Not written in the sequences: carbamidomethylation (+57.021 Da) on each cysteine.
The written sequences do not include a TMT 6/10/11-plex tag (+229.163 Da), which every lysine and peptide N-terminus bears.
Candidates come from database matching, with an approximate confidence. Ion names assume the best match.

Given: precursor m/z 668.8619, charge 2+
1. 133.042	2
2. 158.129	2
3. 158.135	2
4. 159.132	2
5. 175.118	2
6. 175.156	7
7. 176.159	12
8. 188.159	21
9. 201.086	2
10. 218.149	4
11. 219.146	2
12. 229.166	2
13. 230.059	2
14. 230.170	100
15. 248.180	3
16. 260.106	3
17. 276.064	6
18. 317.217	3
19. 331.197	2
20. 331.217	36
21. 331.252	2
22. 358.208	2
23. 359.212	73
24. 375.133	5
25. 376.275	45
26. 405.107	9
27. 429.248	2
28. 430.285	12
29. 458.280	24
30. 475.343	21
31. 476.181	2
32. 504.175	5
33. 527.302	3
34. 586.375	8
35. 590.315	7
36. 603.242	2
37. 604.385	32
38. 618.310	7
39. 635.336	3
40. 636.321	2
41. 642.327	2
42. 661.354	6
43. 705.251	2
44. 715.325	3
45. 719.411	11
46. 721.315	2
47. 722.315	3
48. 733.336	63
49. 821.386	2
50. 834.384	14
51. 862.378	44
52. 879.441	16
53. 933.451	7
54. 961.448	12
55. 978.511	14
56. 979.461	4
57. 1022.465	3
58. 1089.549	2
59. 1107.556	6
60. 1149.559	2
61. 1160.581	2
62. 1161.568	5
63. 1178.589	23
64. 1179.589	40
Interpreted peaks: 376.28 -> y1 +K, 475.34 -> y2 +V, 604.39 -> y3 +E, 719.41 -> y4 +D, 879.44 -> y5 +C, 978.51 -> y6 +V, 359.21 -> b1 +E, 458.28 -> b2 +V, 618.31 -> b3 +C, 733.34 -> b4 +D, 862.38 -> b5 +E, 961.45 -> b6 +V, 586.38 -> y3-H2O, 715.33 -> b4-H2O, 331.22 -> a1, 430.29 -> a2, 590.32 -> a3, 834.38 -> a5, 933.45 -> a6, 260.11 -> internal VC, 276.06 -> internal CD, 375.13 -> internal VCD, 405.11 -> internal CDE, 504.18 -> internal VCDE, 133.04 -> imm. C(cam), 230.17 -> cleaved tag
Call: EVCDEVK
Probability correct: 99%
Modified residues: only the fixed ones; Share of listed intensity explained: 75%; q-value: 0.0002; From protein: Serine hydroxymethyltransferase, mitochondrial (SHMT2, P34897); Protein positions: 239-245; Taxon: Homo sapiens; Measured neutral mass: 1335.709 Da; Order taken from the database: none

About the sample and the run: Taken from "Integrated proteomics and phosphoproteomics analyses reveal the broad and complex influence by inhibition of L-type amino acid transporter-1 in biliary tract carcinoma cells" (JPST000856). The material is from Homo sapiens. Conditions of this sample: strain: KKU-100; material: biliary tract cancer cells; extract: whole proteome. Protease for the digest: trypsin. The experiment used Q Exactive as its mass spectrometer.